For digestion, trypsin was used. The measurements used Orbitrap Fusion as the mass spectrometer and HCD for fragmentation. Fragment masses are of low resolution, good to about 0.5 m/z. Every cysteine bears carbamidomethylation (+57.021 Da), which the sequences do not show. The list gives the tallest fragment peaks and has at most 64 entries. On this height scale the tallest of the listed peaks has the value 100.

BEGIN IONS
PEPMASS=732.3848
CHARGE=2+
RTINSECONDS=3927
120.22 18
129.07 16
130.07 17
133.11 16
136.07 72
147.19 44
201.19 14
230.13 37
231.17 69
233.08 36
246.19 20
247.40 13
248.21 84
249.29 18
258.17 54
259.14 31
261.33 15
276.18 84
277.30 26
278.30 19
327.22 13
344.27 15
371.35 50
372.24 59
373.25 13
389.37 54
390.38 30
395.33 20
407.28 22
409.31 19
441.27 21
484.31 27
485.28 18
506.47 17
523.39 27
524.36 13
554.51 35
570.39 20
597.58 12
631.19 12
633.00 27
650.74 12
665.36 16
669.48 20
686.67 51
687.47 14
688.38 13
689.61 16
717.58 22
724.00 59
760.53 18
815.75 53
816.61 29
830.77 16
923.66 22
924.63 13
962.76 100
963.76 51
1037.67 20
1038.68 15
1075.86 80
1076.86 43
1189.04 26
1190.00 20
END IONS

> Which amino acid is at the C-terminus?
Lysine [K].

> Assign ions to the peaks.
120.22: immonium F
136.07: immonium Y
147.19: y1
246.19: y2
248.21: a2
258.17: b2-H2O
276.18: b2
371.35: b3-H2O
389.37: b3
409.31: y3
506.47: y4-NH3
523.39: y4
669.48: y5-NH3
686.67: y5
687.47: y5 M+1
760.53: b6-H2O
815.75: y6
816.61: y6 M+1
923.66: b7-H2O
962.76: y7
963.76: y7 M+1
1037.67: b8-H2O
1075.86: y8
1076.86: y8 M+1
1189.04: y9
1190.00: y9 M+1

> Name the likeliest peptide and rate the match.
QFILFEYNYVK
Estimated probability: 99%
Other candidates: -

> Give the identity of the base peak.
m/z 962.76 = y7; the last 7 residues (FEYNYVK), charge 1+.